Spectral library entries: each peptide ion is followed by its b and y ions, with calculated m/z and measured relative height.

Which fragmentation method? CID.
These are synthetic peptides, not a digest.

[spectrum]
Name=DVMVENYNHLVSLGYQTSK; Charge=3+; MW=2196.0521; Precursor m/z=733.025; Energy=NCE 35
1401.647 (2.00)(b12) 1314.615 (8.00)(b11) 1215.546 (9.00)(b10) 1102.462 (3.00)(b9) 1025.981 (7.00)(b18++)
991.986 (100.00)(y17++) 982.520 (22.00)(y9) 965.403 (2.00)(b8) 931.941 (9.00)(b16++) 926.465 (60.99)(y16++)
883.452 (60.99)(y8) 876.931 (75.00)(y15++) 867.911 (15.00)(b15++) 851.360 (2.00)(b7) 812.410 (14.00)(y14++)
796.420 (12.00)(y7) 786.380 (30.00)(b14++) 757.869 (18.01)(b13++) 755.388 (8.00)(y13++) 701.327 (30.00)(b12++)
688.297 (3.00)(b6) 683.336 (83.01)(y6) 673.857 (9.00)(y12++) 657.811 (49.00)(b11++) 626.314 (25.00)(y5)
616.835 (2.00)(y11++) 608.277 (27.00)(b10++) 574.254 (4.00)(b5) 551.735 (3.00)(b9++) 548.306 (2.00)(y10++)
491.764 (2.00)(y9++) 463.251 (3.00)(y4) 445.212 (9.00)(b4) 442.230 (8.00)(y8++) 398.714 (1.00)(y7++)
346.143 (12.00)(b3) 335.193 (4.00)(y3) 234.145 (2.00)(y2) 215.103 (3.00)(b2)

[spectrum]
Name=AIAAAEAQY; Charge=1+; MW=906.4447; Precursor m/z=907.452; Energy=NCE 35
726.378 (100.00)(b8) 723.331 (14.00)(y7) 652.294 (10.00)(y6) 598.320 (66.99)(b7) 581.257 (6.00)(y5)
527.282 (36.01)(b6) 510.219 (4.00)(y4) 398.240 (6.00)(b5) 381.177 (1.00)(y3) 327.203 (3.00)(b4)
310.140 (1.00)(y2)

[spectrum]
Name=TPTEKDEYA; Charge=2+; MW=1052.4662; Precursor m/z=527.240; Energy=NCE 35
964.426 (16.00)(b8) 952.426 (3.00)(y8) 855.373 (47.00)(y7) 801.362 (34.01)(b7) 754.325 (15.00)(y6)
672.320 (6.00)(b6) 625.283 (16.00)(y5) 557.293 (4.00)(b5) 497.188 (5.00)(y4) 482.717 (79.00)(b8++)
476.717 (100.00)(y8++) 429.198 (8.00)(b4) 428.190 (23.00)(y7++) 401.185 (4.00)(b7++) 336.664 (3.00)(b6++)
300.155 (2.00)(b3) 253.118 (15.00)(y2) 199.108 (17.00)(b2)

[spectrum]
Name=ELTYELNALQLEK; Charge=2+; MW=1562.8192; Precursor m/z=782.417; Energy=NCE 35
1417.721 (31.01)(b12) 1321.700 (23.00)(y11) 1288.678 (10.00)(b11) 1220.652 (36.01)(y10) 1175.594 (21.00)(b10)
1057.589 (68.99)(y9) 1047.536 (25.00)(b9) 934.452 (15.00)(b8) 928.546 (93.99)(y8) 863.415 (7.00)(b7)
815.462 (100.00)(y7) 749.372 (20.00)(b6) 717.896 (3.00)(y12++) 701.419 (42.99)(y6) 661.354 (30.00)(y11++)
636.288 (17.00)(b5) 630.382 (43.99)(y5) 610.830 (10.00)(y10++) 517.298 (62.99)(y4) 507.245 (6.00)(b4)
389.239 (34.01)(y3) 344.182 (6.00)(b3) 276.155 (9.00)(y2) 243.134 (3.00)(b2)

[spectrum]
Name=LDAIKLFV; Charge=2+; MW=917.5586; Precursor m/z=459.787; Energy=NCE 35
805.482 (14.00)(y7) 801.487 (26.00)(b7) 690.455 (100.00)(y6) 654.419 (7.00)(b6) 619.418 (24.00)(y5)
541.334 (2.00)(b5) 506.334 (37.99)(y4) 413.239 (12.00)(b4) 401.247 (6.00)(b7++) 378.239 (4.00)(y3)
345.731 (4.00)(y6++) 300.155 (18.01)(b3) 265.155 (8.00)(y2) 229.118 (54.00)(b2)

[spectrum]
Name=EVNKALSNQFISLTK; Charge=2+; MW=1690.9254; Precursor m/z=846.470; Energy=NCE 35
1545.827 (4.00)(b14) 1463.822 (2.00)(y13) 1444.779 (8.00)(b13) 1349.779 (6.00)(y12) 1331.695 (4.00)(b12)
1244.663 (14.00)(b11) 1221.684 (93.99)(y11) 1150.647 (96.00)(y10) 1131.579 (6.00)(b10) 1037.563 (100.00)(y9)
984.511 (4.00)(b9) 950.531 (28.00)(y8) 856.452 (2.00)(b8) 836.488 (8.00)(y7) 781.949 (16.00)(y14++)
773.417 (10.00)(b14++) 742.409 (6.00)(b7) 732.414 (43.99)(y13++) 708.429 (20.00)(y6) 675.393 (22.00)(y12++)
666.351 (4.00)(b12++) 655.377 (20.00)(b6) 611.346 (2.00)(y11++) 566.293 (4.00)(b10++) 561.361 (14.00)(y5)
542.293 (16.00)(b5) 471.256 (8.00)(b4) 448.277 (36.01)(y4) 361.245 (6.00)(y3) 343.161 (4.00)(b3)
248.160 (4.00)(y2)

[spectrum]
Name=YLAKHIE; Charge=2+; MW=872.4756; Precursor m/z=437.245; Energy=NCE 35
726.430 (16.00)(b6) 710.420 (8.00)(y6) 613.346 (16.00)(b5) 597.336 (100.00)(y5) 526.298 (8.00)(y4)
476.287 (2.00)(b4) 398.203 (10.00)(y3) 363.719 (15.00)(b6++) 355.713 (7.00)(y6++) 348.192 (4.00)(b3)
307.176 (2.00)(b5++) 299.171 (3.00)(y5++) 277.155 (29.00)(b2) 261.145 (16.00)(y2) 148.060 (9.00)(y1)

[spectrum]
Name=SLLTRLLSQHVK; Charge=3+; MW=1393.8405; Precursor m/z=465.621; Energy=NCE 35
684.440 (2.00)(b6) 654.411 (1.00)(y11++) 624.875 (2.00)(b11++) 598.331 (100.00)(y5) 541.327 (9.00)(y9++)
490.804 (1.00)(y8++) 399.266 (2.00)(b7++) 201.123 (8.00)(b2)